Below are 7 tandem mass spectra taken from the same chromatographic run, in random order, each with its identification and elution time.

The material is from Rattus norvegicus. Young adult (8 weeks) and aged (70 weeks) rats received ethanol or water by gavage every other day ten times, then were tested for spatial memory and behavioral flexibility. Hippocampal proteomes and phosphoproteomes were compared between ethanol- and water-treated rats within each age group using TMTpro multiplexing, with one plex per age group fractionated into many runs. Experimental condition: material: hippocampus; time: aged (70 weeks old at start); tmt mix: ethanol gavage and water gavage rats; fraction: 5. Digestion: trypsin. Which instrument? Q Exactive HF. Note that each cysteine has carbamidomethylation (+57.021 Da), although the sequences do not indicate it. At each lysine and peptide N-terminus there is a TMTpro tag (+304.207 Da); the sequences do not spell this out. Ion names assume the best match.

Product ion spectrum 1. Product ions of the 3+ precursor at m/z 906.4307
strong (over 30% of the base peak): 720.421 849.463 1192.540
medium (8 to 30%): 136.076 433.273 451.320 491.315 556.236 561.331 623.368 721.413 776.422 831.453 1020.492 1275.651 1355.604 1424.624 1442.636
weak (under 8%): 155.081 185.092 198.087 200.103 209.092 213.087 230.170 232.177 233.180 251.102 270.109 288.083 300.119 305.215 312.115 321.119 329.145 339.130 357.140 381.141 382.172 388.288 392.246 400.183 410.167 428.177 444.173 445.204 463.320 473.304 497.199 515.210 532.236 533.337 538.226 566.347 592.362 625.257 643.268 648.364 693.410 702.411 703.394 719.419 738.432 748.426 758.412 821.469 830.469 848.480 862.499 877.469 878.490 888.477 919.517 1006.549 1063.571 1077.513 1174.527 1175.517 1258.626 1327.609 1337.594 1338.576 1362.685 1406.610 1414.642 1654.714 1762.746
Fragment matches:
- y4, 720.421
- b8, 1192.540
- b10, 1442.636
- b9, 1355.604
- b10-H2O, 1424.624
- b6, 1020.492
- y1, 451.320
- y3, 623.368
- y10, 1275.651
- immonium Y, 136.076
- internal-PN[Deamidated]GSAQ, 556.236
- y5-NH3, 831.453
- b4, 776.422
- b2, 561.331
- b1, 433.273
- y5-H2O, 830.469
- internal-PN[Deamidated]G, 270.109
- b3, 648.364
- y2, 566.347
- internal-SPN[Deamidated]G, 357.140
- internal-PN[Deamidated], 213.087
- a9, 1327.609
- a10, 1414.642
- b7, 1077.513
- whole tag, 305.215
- y6, 919.517
- y5, 848.480
- internal-PN[Deamidated]GSA, 428.177
- b8-NH3, 1175.517
- y8, 1063.571
- b8-H2O, 1174.527
- y10-NH3, 1258.626
- internal-SP, 185.092
- internal-YS, 251.102
- y4-H2O, 702.411
- a4, 748.426
- internal-AQ, 200.103
- b4-H2O, 758.412
- b12, 1654.714
- y4-NH3, 703.394
- internal-SPN[Deamidated], 300.119
- a2, 533.337
- y11, 1362.685
- internal-PG, 155.081
- y7, 1006.549
- b9-NH3, 1338.576
- internal-DGD, 288.083
- b9-H2O, 1337.594
Proposed peptide: QQSQEDGDYSPN[Deamidated]GSAQPGDK (prob. 95%)
Eluted at 37.0 min

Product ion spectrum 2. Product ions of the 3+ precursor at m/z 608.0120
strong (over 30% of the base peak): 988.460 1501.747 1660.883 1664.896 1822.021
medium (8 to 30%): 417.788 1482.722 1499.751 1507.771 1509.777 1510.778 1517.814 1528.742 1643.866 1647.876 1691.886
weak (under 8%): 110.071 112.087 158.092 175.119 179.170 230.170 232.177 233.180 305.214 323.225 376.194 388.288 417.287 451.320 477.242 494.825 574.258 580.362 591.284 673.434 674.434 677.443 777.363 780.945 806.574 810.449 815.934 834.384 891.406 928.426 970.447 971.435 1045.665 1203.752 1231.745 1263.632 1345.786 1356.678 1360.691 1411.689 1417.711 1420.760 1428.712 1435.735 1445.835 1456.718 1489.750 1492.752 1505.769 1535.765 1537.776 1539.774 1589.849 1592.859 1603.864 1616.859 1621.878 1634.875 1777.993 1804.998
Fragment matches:
- parent, 1822.021
- y10, 988.460
- b2^2+, 417.788
- whole tag, 305.214
- a2, 806.574
- y9, 891.406
- y1, 175.119
- y10-NH3, 971.435
- b7, 1345.786
- y11, 1420.760
- y8, 834.384
- b5, 1045.665
- y6, 591.284
- b6, 1231.745
- y5, 477.242
- y7, 777.363
- a6, 1203.752
- y4, 376.194
- y1-NH3, 158.092
- y6-NH3, 574.258
- y10-H2O, 970.447
- b4^2+, 494.825
- b10^2+, 780.945
- immonium R-NH3, 112.087
Proposed peptide: PKPGGWNTGGSR (prob. 99%)
Eluted at 34.6 min

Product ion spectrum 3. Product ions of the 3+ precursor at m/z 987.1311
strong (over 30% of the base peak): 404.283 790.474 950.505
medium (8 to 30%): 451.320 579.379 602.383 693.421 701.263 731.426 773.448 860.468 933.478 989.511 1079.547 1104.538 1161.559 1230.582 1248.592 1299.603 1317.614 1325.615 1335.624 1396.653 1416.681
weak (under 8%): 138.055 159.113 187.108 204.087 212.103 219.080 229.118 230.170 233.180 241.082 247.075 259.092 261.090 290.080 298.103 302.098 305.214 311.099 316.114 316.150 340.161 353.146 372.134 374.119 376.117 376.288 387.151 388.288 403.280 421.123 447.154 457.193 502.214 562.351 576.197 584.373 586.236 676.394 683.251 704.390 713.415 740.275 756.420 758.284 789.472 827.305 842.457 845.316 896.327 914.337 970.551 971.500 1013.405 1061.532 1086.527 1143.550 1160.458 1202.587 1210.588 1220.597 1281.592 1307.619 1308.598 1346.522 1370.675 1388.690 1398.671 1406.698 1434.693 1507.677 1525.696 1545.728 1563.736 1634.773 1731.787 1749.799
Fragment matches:
- y4, 790.474
- b1, 404.283
- y5, 950.505
- b5, 860.468
- y1, 451.320
- b4, 731.426
- b6, 989.511
- b10-H2O, 1317.614
- b7, 1104.538
- b8, 1161.559
- b9, 1248.592
- y6, 1079.547
- y2, 579.379
- y3, 693.421
- y4-NH3, 773.448
- y8, 1325.615
- b10, 1335.624
- b3, 602.383
- internal-PTEEED, 701.263
- b11-H2O, 1416.681
- y5-NH3, 933.478
- b9-H2O, 1230.582
- y9, 1396.653
- a1, 376.288
- b12, 1563.736
- b11, 1434.693
- y7, 1210.588
- y10, 1525.696
- whole tag, 305.214
- y2-NH3, 562.351
- b4-H2O, 713.415
- internal-EAD, 316.114
- y6-H2O, 1061.532
- a9, 1220.597
- b7-H2O, 1086.527
- internal-PN, 212.103
- b14, 1749.799
- internal-ME, 261.090
- internal-EE, 259.092
- internal-SV-CO, 159.113
- internal-EAD-H2O, 298.103
- internal-PTEEE, 586.236
- internal-VE, 229.118
- y3-NH3, 676.394
- internal-PNQ, 340.161
- y10-H2O, 1507.677
- internal-DM-CO, 219.080
- b8-H2O, 1143.550
- internal-DME, 376.117
- b5-H2O, 842.457
- internal-PTEE, 457.193
- b12-H2O, 1545.728
- internal-SV, 187.108
- internal-MEC, 421.123
- b6-H2O, 971.500
- b3-H2O, 584.373
- b13, 1634.773
- internal-EADM, 447.154
- internal-SVE, 316.150
- y8-NH3, 1308.598
- internal-EC, 290.080
- internal-EE-H2O, 241.082
- internal-DM, 247.075
- internal-EDG, 302.098
- internal-CPN, 372.134
- internal-EED, 374.119
- a11, 1406.698
- b14-H2O, 1731.787
Proposed peptide: VPTEEEDGSSVEADMECPNQK (prob. 99%)
Eluted at 59.3 min

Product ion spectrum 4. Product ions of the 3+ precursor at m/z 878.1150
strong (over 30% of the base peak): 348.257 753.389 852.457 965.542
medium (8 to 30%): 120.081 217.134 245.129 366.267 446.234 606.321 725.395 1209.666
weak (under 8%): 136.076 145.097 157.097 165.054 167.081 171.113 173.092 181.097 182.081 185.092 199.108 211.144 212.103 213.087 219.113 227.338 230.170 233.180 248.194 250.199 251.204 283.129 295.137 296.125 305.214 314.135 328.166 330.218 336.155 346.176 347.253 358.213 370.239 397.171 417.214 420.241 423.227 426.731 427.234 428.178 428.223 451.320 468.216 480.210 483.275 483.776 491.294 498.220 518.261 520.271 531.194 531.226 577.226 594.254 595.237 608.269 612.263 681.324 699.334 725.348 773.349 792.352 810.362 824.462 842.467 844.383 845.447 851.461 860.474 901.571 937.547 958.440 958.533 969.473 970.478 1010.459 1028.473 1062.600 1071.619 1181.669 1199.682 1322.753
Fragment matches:
- b4, 852.457
- b5, 965.542
- b3, 753.389
- internal-PF, 245.129
- internal-PF-CO, 217.134
- immonium F, 120.081
- a3, 725.395
- b2, 606.321
- b7, 1209.666
- internal-LPF, 358.213
- y2, 283.129
- b1, 420.241
- internal-PSPDTN, 612.263
- a4, 824.462
- internal-PDTN, 428.178
- y1, 182.081
- a5, 937.547
- internal-PT-H2O, 181.097
- y6-H2O, 681.324
- y6, 699.334
- internal-AT, 173.092
- internal-PSPD, 397.171
- internal-PTFA, 417.214
- immonium Y, 136.076
- internal-PDT-H2O, 296.125
- internal-PS, 185.092
- internal-PTF-H2O, 328.166
- internal-AT-CO, 145.097
- whole tag, 305.214
- internal-PD, 213.087
- internal-PDT, 314.135
- b8, 1322.753
- internal-PT, 199.108
- internal-LP, 211.144
- internal-FA, 219.113
- internal-PS-CO, 157.097
- a7, 1181.669
- y3-H2O, 336.155
- internal-PTF, 346.176
- internal-PTFAT, 518.261
- internal-PSPDT, 498.220
- b6, 1062.600
- internal-PT-CO, 171.113
- internal-NP, 212.103
- internal-PS-H2O, 167.081
Proposed peptide: DWFVLPFLPSPDTNPTFATY (prob. 99%)
Eluted at 108.6 min

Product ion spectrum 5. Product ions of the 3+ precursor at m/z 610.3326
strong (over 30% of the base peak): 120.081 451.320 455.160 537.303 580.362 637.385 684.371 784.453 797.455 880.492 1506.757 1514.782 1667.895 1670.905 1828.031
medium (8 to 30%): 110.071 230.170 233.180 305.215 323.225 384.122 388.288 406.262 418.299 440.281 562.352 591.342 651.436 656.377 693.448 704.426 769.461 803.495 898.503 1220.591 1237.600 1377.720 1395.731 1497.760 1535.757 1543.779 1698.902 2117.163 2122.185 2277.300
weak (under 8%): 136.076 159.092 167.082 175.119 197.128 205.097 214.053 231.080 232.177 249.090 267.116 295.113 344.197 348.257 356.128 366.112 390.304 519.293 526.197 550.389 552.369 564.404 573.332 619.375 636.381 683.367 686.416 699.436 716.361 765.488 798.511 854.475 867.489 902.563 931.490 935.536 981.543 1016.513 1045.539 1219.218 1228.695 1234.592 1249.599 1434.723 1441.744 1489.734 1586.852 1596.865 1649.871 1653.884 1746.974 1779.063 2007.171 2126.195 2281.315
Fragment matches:
- b3, 684.371
- y1, 451.320
- immonium F, 120.081
- y3, 637.385
- b5-H2O, 880.492
- y2, 580.362
- b2, 537.303
- b4, 797.455
- y4, 784.453
- b5, 898.503
- whole tag, 305.215
- a3, 656.377
- b1, 406.262
- y2-H2O, 562.352
- a4, 769.461
- internal-M[Oxidation]F-CO, 267.116
- y5-CH4SO, 867.489
- internal-TM[Oxidation], 249.090
- y3-H2O, 619.375
- internal-M[Oxidation]F, 295.113
- b6, 1045.539
- b2-H2O, 519.293
- internal-FG, 205.097
- b6-CH4SO, 981.543
- internal-TM[Oxidation]-H2O, 231.080
- y8-CH4SO, 1228.695
- y5, 931.490
Proposed peptide: TMFLTM[Oxidation]FGEK (prob. 99%)
Eluted at 82.5 min

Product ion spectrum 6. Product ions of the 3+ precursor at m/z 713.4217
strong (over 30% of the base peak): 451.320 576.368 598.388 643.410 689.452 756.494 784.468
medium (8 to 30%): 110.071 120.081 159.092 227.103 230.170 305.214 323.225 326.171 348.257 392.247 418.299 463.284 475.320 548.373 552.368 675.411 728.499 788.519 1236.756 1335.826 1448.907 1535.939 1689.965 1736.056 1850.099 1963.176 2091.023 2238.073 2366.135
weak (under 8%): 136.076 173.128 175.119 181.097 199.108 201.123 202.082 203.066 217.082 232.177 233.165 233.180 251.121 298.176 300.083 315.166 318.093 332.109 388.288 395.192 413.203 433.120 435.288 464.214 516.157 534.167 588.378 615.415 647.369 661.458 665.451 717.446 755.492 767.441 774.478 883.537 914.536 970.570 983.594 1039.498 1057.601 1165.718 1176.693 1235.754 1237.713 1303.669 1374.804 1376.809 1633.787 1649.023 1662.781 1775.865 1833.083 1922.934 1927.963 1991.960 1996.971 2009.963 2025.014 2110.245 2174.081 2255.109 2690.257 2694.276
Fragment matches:
- b5, 756.494
- y1, 451.320
- y3, 784.468
- y2, 598.388
- b4, 643.410
- immonium F, 120.081
- b1, 418.299
- internal-PEV, 326.171
- a5, 728.499
- immonium W, 159.092
- whole tag, 305.214
- b2, 475.320
- b10-H2O, 1237.713
- y3-NH3, 767.441
- y6, 1057.601
- internal-PEVS, 413.203
- y4, 883.537
- y5, 970.570
- a4, 615.415
Proposed peptide: IGPAIPEVSSVWFK (prob. 99%)
Eluted at 96.4 min

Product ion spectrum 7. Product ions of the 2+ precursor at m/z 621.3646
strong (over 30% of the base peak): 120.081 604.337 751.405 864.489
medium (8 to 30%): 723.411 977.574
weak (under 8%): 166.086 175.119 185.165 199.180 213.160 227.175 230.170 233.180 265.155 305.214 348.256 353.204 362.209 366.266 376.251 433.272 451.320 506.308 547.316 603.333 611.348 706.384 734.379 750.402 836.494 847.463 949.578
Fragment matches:
- b5, 751.405
- b4, 604.337
- b6, 864.489
- immonium F, 120.081
- a5, 723.411
- b7, 977.574
- a6, 836.494
- b3, 547.316
- y2, 265.155
- internal-LV-CO, 185.165
- y1, 166.086
- b1, 376.251
- a1, 348.256
- internal-LV, 213.160
- b6-NH3, 847.463
- b5-NH3, 734.379
- internal-LL, 227.175
- whole tag, 305.214
- a7, 949.578
- b2, 433.272
- internal-LL-CO, 199.180
Proposed peptide: AGNGFLLVF (prob. 99%)
Eluted at 106.1 min